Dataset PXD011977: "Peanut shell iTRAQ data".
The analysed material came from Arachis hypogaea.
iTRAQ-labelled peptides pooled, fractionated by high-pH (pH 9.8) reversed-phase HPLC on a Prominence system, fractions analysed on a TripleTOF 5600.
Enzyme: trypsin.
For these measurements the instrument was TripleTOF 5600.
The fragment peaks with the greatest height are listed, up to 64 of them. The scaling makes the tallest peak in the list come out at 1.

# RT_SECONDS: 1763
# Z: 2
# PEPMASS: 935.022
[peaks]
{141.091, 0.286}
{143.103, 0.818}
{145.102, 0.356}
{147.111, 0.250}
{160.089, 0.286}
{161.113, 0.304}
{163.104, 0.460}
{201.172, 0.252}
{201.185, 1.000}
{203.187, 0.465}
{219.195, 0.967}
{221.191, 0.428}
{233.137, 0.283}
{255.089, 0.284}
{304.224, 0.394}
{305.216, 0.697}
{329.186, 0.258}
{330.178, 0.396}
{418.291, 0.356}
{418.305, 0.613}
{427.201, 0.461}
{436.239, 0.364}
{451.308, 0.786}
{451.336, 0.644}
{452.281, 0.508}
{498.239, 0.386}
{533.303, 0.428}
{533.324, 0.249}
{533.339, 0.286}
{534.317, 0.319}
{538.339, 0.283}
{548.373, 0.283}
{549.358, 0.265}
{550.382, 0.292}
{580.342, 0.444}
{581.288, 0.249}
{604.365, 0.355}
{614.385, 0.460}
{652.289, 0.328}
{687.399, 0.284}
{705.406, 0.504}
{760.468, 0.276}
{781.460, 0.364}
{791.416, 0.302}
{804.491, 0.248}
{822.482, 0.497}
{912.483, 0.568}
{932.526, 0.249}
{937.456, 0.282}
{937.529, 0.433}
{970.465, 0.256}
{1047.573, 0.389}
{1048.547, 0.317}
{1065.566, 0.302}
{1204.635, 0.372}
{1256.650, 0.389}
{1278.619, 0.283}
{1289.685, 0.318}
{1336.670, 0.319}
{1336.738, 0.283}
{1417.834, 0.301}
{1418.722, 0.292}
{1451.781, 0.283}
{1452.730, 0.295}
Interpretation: [iTRAQ8plex]-LDATVQDLEEK[iTRAQ8plex]
Confidence in the match: firm, 99%
Modifications: an iTRAQ 8-plex tag on the N-terminus and an iTRAQ 8-plex tag on K11 | Elemental formula: C67[13C]14H137N19[15N]2O28 | Calculated mass: 1868.0352 Da | Bonds covered: 9 of 10 | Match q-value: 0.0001 | Precursor neutral mass: 1868.029 Da | Order not fixed by the main ion series: L8-E9
Peak labels:
- b1+, 418.291
- b2+, 533.324
- b3+, 604.365
- b4-H2O+, 687.399
- b4+, 705.406
- b5+, 804.491
- y4+, 822.482
- b6+, 932.526
- y5+, 937.529
- b7+, 1047.573
- y6-NH3+, 1048.547
- y6+, 1065.566
- b9+, 1289.685
- y9+, 1336.738
- b10+, 1418.722
- y10+, 1451.781